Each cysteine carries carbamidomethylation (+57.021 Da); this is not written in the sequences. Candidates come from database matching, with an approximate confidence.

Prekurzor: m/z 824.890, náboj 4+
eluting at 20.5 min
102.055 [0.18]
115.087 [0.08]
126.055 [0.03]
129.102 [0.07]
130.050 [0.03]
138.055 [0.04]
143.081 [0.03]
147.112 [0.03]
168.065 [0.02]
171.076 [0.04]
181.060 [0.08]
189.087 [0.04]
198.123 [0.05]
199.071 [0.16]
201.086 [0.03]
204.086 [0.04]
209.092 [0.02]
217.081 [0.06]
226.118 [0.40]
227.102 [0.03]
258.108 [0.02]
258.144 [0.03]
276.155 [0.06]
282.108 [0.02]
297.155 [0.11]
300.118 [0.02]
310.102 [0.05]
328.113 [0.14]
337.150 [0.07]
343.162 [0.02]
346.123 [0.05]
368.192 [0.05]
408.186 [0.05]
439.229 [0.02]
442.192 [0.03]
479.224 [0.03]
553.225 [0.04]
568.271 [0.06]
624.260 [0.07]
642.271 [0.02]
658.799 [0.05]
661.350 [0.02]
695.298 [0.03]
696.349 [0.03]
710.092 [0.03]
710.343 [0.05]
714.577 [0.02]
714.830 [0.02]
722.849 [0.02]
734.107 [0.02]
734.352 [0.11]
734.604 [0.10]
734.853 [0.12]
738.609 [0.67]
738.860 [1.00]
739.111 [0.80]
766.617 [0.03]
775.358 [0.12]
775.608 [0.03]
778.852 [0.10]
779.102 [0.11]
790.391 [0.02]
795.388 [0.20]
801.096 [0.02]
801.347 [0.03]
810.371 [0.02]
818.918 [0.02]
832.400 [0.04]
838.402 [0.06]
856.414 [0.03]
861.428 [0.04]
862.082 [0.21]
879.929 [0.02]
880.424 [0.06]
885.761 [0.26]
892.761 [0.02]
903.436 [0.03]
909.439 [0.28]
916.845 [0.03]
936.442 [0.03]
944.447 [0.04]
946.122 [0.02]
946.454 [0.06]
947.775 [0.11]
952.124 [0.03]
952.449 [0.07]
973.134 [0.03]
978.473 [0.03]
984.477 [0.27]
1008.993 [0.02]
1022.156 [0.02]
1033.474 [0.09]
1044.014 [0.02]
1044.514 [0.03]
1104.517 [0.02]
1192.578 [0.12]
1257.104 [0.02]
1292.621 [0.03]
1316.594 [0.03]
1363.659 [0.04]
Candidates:
  ESEPQAAAEPAEAKEGKEKPDQDAEGKAEEK (prob. 99%)
Molecular formula: C136H218N38O57 | Theoretical neutral mass: 3295.5328 Da | Share of listed intensity explained: 68% | Protein match: Brain acid soluble protein 1 (BASP1, P80723) | Species: Homo sapiens | Observed mass: 3295.531 Da | Stretches of unproven order: E1-S2, P10-E12, A13-K14, G16-E18, P20-D21, Q22-D23, G26-E29
Identified fragments: {"a1": 102.055, "y1-H2O": 129.102, "y1": 147.112, "a2": 189.087, "b2-H2O": 199.071, "b2": 217.081, "AEG internal": 258.108, "y2-H2O": 258.144, "y2": 276.155, "PQA internal": 297.155, "b3-H2O": 328.113, "AAAE internal": 343.162, "b3": 346.123, "PQAA internal": 368.192, "PQAAA internal": 439.229, "SEPQ internal": 442.192, "b5-H2O": 553.225, "PQAAAE internal": 568.271, "b6-H2O": 624.260, "b6": 642.271, "y12 2+": 658.799, "y6": 661.350, "b7-H2O": 695.298, "y19 3+": 696.349, "y13 2+": 722.849, "y28 4+": 738.609, "y28 4+ 13C": 738.860, "y28 4+ 13C2": 739.111, "y14-NH3 2+": 778.852, "y7": 790.391, "y22 3+": 795.388, "y23 3+": 838.402, "y8": 861.428, "y24 3+": 862.082, "y16 2+": 879.929, "y25 3+": 885.761, "y26 3+": 909.439, "y17 2+": 944.447, "y27 3+": 952.124, "y28 3+": 984.477, "y19 2+": 1044.014, "y19 2+ 13C": 1044.514, "y10": 1104.517, "y22 2+": 1192.578, "y23 2+": 1257.104, "y24 2+": 1292.621, "y12": 1316.594, "y26 2+": 1363.659}

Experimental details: Organism: Homo sapiens. Sample details: method: strong cation exchange fractionation; extract: strong cation exchange peptide fraction; fraction: SCX fraction 4. Proteins were cut into peptides with trypsin. Tandem mass spectra were obtained by HCD.